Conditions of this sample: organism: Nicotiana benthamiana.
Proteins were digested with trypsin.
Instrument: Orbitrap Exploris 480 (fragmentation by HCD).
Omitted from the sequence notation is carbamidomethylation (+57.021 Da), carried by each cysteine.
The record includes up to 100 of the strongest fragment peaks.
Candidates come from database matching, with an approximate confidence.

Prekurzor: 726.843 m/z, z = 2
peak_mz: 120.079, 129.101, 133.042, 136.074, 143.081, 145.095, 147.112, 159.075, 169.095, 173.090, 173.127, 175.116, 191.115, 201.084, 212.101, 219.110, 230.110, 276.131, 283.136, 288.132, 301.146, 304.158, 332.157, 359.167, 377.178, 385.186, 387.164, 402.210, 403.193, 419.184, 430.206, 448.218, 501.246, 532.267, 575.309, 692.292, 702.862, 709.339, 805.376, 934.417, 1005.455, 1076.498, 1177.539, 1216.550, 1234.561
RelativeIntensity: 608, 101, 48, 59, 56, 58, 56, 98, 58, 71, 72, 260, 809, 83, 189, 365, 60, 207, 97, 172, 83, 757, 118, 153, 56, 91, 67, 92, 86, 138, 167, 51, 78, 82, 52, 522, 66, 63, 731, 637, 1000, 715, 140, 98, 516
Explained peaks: [(175.116, "y1 +R"), (304.158, "y2 +E"), (419.184, "y3 +D"), (532.267, "y4 +I"), (692.292, "y5 +C"), (805.376, "y6 +L"), (403.193, "y6++"), (934.417, "y7 +E"), (1005.455, "y8 +A"), (1076.498, "y9 +A"), (1177.539, "y10 +T"), (1234.561, "y11 +G"), (219.110, "b2 +AF"), (276.131, "b3 +G"), (377.178, "b4 +T"), (448.218, "b5 +A"), (1216.550, "y11-H2O"), (359.167, "b4-H2O"), (430.206, "b5-H2O"), (501.246, "b6-H2O"), (191.115, "a2"), (143.081, "internal AA"), (145.095, "internal TA-CO"), (159.075, "internal GT"), (173.090, "internal TA"), (201.084, "internal AE"), (212.101, "internal GTA-H2O"), (230.110, "internal GTA"), (301.146, "internal GTAA"), (120.079, "immonium F"), (133.042, "immonium C(cam)")]
Proposed sequence: AFGTAAELCIDER
Probability: 0.99
Calculated monoisotopic mass: 1451.6715 Da; Matched intensity: 88%; Measured neutral mass: 1451.671 Da